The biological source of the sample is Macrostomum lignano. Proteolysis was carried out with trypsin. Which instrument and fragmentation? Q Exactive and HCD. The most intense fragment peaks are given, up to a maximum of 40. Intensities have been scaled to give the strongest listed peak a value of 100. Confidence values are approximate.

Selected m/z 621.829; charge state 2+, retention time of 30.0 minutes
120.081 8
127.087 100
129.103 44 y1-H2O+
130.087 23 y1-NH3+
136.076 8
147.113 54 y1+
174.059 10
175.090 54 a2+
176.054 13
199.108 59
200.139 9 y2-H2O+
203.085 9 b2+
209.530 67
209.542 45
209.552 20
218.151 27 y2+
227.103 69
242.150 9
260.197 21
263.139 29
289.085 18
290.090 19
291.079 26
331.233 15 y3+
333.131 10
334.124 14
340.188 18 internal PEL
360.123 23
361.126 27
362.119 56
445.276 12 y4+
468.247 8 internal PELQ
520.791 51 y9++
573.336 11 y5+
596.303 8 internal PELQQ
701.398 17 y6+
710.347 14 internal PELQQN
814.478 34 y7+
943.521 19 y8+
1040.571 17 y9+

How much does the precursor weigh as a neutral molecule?
A neutral mass of 1241.643 Da follows from (m/z − 1.00728) × 2.

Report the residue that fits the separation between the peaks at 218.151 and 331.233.
The residue matching the gap of 113.082 is leucine or isoleucine (L/I), residue mass 113.084.

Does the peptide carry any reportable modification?
None to report.

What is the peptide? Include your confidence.
1. AMPELQQNIAK	confident

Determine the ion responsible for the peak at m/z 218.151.
m/z 218.151, ion y2+, the last 2 residues (AK), charge 1+.